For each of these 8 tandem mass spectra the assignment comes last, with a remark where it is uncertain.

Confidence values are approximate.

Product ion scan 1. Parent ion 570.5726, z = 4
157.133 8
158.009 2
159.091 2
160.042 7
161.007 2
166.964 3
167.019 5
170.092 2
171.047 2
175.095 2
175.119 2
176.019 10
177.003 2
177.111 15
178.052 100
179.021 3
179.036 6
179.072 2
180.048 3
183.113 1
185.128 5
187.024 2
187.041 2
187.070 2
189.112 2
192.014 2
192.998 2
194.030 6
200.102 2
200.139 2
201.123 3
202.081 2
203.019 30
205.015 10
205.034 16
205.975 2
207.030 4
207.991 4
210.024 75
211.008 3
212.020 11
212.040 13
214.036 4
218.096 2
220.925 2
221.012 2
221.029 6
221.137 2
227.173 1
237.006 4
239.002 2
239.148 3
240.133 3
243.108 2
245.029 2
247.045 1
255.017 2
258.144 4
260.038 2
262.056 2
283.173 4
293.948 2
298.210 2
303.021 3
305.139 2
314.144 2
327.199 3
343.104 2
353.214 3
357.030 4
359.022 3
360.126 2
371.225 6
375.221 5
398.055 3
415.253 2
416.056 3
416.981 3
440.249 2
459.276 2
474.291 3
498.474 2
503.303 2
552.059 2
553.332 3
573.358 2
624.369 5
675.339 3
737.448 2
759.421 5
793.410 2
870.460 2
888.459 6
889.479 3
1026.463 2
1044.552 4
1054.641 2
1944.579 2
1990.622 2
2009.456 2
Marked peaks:
- y3, 375.221
- y4, 474.291
- y5, 573.358
- y7, 759.421
- y8, 888.459
- y10, 1044.552
- b2, 185.128
- b3, 298.210
- b6, 553.332
- b7, 624.369
- b8, 737.448
- y2-H2O, 258.144
- y8-H2O, 870.460
- a2, 157.133
Possible peptides:
#1 ALLSPAALIAQNAGVEGEVVVEK at M+1 - fairly confident
Intensity explained: 11% | Bonds covered: 11 of 22

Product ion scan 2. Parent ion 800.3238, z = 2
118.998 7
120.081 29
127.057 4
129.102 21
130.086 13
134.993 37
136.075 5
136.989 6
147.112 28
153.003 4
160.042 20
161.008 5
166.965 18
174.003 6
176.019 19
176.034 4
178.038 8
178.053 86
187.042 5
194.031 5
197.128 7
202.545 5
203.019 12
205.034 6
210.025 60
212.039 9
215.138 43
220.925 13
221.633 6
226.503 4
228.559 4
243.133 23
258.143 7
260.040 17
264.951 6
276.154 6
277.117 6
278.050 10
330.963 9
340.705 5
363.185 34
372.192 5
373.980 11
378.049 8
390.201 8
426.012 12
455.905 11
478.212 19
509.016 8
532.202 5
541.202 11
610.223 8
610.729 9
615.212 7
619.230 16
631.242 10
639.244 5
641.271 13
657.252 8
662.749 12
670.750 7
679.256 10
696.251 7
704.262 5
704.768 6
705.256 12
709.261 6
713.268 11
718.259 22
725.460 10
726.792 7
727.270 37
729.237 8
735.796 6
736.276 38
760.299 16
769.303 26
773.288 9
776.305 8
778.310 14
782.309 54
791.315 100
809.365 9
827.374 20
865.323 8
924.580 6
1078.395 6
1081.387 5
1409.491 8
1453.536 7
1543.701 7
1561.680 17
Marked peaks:
- y1, 147.112
- y2, 276.154
- y3, 363.185
- y4, 478.212
- y5, 641.271
- y7, 827.374
- y9, 1081.387
- y9^2, 541.202
- y11^2, 679.256
- y12^2, 735.796
- b2, 243.133
- b3, 390.201
- b12, 1453.536
- y1-H2O, 129.102
- y1-NH3, 130.086
- y2-H2O, 258.143
- y7-H2O, 809.365
- y12-H2O^2, 726.792
- b3-H2O, 372.192
- a2, 215.138
- prec-H2O^2, 791.315
- immonium F, 120.081
- immonium Y, 136.075
Possible peptides:
#1 ELFETDSVYDSEK plus a calcium ion in place of two protons (+37.947 Da), site not determined - fairly confident

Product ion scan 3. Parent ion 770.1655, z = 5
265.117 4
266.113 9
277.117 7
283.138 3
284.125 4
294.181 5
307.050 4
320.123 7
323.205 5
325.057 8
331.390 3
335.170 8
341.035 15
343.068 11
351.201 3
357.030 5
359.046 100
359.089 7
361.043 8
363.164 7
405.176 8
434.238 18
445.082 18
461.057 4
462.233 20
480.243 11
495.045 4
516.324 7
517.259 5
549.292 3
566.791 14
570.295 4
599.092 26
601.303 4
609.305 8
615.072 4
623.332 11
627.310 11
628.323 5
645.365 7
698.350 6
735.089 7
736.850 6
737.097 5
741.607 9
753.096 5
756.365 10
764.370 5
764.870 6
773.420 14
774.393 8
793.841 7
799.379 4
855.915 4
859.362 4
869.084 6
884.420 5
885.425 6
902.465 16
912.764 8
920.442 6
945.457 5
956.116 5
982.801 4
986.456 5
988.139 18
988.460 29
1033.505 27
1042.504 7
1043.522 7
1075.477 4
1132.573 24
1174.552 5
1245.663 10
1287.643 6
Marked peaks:
- y4, 516.324
- y5, 645.365
- y6, 773.420
- y7, 902.465
- y8, 1033.505
- y8^2, 517.259
- y9, 1132.573
- y9^2, 566.791
- y10, 1245.663
- y10^2, 623.332
- y13^2, 774.393
- y14^2, 855.915
- y15^2, 920.442
- y17^2, 1042.504
- y21^3, 869.084
- y22^3, 912.764
- y24^3, 988.139
- b3, 284.125
- b5, 480.243
- b6, 627.310
- b7, 756.365
- b8, 884.420
- b3-H2O, 266.113
- b4-H2O, 363.164
- b5-H2O, 462.233
- b6-H2O, 609.305
- internal PPV, 294.181
- internal GPPV, 351.201
- internal FEQ, 405.176
- internal PPVFEQ, 698.350
- b8+i, 885.425
Possible peptides:
#1 EGPPVFEQPEMTYEKLMEYGNMLVMEQENVKR at M+1 - confident
Intensity explained: 42% | Bonds covered: 18 of 31

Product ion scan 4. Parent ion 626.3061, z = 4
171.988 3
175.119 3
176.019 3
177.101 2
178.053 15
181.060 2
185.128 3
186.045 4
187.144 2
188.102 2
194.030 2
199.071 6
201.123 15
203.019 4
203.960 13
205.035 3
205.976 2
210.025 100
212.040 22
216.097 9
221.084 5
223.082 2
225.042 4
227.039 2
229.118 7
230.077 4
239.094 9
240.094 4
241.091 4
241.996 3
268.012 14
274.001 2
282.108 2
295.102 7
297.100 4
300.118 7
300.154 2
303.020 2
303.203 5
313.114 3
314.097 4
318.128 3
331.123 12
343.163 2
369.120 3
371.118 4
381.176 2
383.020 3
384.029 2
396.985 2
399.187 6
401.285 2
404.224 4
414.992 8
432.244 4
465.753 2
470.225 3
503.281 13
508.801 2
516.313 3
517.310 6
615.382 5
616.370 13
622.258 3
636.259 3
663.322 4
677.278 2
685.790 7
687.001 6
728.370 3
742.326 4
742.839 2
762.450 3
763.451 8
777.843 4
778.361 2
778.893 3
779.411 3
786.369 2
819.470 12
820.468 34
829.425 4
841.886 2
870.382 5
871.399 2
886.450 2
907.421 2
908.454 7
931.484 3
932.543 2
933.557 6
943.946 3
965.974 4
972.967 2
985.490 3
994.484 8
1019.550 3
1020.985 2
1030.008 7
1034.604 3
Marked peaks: nothing assigned
Possible peptides: no confident match

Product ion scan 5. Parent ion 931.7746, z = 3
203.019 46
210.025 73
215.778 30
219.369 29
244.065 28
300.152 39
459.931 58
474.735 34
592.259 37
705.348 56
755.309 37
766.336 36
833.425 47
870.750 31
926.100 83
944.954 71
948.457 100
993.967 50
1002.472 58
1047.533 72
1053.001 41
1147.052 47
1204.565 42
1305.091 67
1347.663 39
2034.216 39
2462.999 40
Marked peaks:
- y5, 592.259
- y6, 705.348
- y7, 833.425
- y8, 948.457
- y8^2, 474.735
- y9, 1047.533
- y17^2, 944.954
- y18^2, 1002.472
- y19^2, 1053.001
- y21^2, 1147.052
- y24^2, 1305.091
- b3, 300.152
- b12, 1204.565
- y18-NH3^2, 993.967
- prec-NH3^3, 926.100
Possible peptides:
#1 LADSNSTTN(+0.98)GNKDAENLVDKLEDNSK - fairly confident
Precursor error: +2.6 ppm | Intensity explained: 63% | Bonds covered: 12 of 25

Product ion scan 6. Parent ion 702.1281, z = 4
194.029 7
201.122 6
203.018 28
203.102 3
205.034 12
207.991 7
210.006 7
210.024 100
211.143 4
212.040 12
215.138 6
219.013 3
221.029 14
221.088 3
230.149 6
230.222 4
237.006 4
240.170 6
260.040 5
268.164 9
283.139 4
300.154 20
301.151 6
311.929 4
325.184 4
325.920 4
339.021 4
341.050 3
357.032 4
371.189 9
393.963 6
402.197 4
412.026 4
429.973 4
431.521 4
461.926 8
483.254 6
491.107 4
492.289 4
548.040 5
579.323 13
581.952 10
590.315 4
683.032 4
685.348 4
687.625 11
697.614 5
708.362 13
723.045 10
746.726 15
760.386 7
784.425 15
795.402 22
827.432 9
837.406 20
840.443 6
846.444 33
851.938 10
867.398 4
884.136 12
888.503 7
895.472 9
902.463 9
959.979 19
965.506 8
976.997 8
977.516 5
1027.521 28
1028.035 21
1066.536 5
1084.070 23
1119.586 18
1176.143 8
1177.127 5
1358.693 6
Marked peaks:
- y4, 492.289
- y5, 579.323
- y6, 708.362
- y7, 837.406
- y8, 965.506
- y8^2, 483.254
- y9, 1066.536
- y10^2, 590.315
- y15^2, 895.472
- y16^2, 976.997
- y17^2, 1027.521
- y17^3, 685.348
- y18^2, 1084.070
- y18^3, 723.045
- y19^2, 1119.586
- y19^3, 746.726
- y20^2, 1176.143
- y20^3, 784.425
- y21^3, 827.432
- y22^3, 846.444
- y23^3, 884.136
- b3, 268.164
- b4, 325.184
- y13-NH3^2, 760.386
- a3, 240.170
- prec-NH3^4, 697.614
- internal LGE, 300.154
- internal GELA, 371.189
Possible peptides:
#1 GPLGELALTYPREVELTKEESGFLR at M+1 - confident
Intensity explained: 43% | Bonds covered: 16 of 24

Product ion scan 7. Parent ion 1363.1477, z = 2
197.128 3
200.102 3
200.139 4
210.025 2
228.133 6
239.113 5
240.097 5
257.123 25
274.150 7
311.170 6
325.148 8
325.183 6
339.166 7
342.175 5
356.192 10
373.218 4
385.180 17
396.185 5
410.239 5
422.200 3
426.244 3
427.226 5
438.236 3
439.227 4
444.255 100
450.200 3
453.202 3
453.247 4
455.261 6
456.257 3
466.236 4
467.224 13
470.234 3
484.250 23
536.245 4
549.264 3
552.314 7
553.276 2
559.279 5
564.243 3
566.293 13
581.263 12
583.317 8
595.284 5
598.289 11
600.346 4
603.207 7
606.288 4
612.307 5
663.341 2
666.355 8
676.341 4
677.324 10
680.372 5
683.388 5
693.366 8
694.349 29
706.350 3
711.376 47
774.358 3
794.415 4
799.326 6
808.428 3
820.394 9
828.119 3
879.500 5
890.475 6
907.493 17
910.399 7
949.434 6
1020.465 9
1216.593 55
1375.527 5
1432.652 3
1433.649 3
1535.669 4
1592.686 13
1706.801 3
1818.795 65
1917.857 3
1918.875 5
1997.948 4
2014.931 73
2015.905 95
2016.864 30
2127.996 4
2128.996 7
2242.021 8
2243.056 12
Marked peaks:
- y4, 444.255
- y5, 559.279
- y6, 706.350
- y7, 820.394
- y8, 949.434
- y9, 1020.465
- y11, 1216.593
- y13, 1432.652
- y14, 1535.669
- y15, 1592.686
- y17, 1818.795
- y18, 1917.857
- y19, 2014.931
- y20, 2127.996
- y21, 2242.021
- b3, 257.123
- b4, 385.180
- b5, 484.250
- b6, 598.289
- b7, 711.376
- b8, 808.428
- b9, 907.493
- y4-H2O, 426.244
- y4-NH3, 427.226
- b3-H2O, 239.113
- b3-NH3, 240.097
- b5-H2O, 466.236
- b5-NH3, 467.224
- b6-NH3, 581.263
- b7-H2O, 693.366
- b7-NH3, 694.349
- b9-NH3, 890.475
- a5, 456.257
- a9, 879.500
- internal PV, 197.128
- internal AQ, 200.102
- internal QV-CO, 200.139
- internal QV, 228.133
- internal NLP, 325.183
- internal QVN, 342.175
- internal QQV, 356.192
- internal QVNL, 455.261
- internal QQVN, 470.234
- internal PEGCTD, 603.207
- y13+i, 1433.649
- y18+i, 1918.875
- y20+i, 2128.996
Possible peptides:
#1 GAQQVNLPVPEGCTDPVAENFDPTAR - confident
Precursor error: -0.2 ppm | Intensity explained: 67% | Bonds covered: 17 of 25

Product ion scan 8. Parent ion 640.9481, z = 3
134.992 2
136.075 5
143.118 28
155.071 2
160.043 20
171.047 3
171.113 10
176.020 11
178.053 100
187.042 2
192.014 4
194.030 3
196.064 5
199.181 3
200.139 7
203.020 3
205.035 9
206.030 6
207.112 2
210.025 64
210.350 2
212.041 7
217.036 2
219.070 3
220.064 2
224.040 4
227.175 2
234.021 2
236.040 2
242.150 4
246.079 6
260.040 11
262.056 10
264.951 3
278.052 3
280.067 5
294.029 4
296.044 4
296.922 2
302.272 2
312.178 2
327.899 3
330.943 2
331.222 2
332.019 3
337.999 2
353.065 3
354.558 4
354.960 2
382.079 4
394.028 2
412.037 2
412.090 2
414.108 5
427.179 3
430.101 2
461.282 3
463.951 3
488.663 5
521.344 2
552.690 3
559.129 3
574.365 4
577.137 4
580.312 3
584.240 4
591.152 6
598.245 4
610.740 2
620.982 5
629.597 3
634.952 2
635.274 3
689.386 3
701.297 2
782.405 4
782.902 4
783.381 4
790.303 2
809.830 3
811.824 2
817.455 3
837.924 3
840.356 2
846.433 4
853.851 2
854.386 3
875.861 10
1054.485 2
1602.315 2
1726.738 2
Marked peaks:
- y4, 461.282
- y5, 574.365
- y6, 689.386
- y7, 817.455
- y12^2, 701.297
- y14^2, 840.356
- y15^2, 875.861
- y15^3, 584.240
- b2, 171.113
- b3, 242.150
- y10-H2O^2, 598.245
- a2, 143.118
- prec-H2O^3, 634.952
- prec-NH3^3, 635.274
- immonium Y, 136.075
Possible peptides:
#1 GLAYDTSDDQQDITRGK + a calcium ion in place of two protons (+37.947 Da) (site open) - tentative

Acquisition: Sample source (organism): Arabidopsis thaliana. Digestion: trypsin. Instrument used: Q Exactive.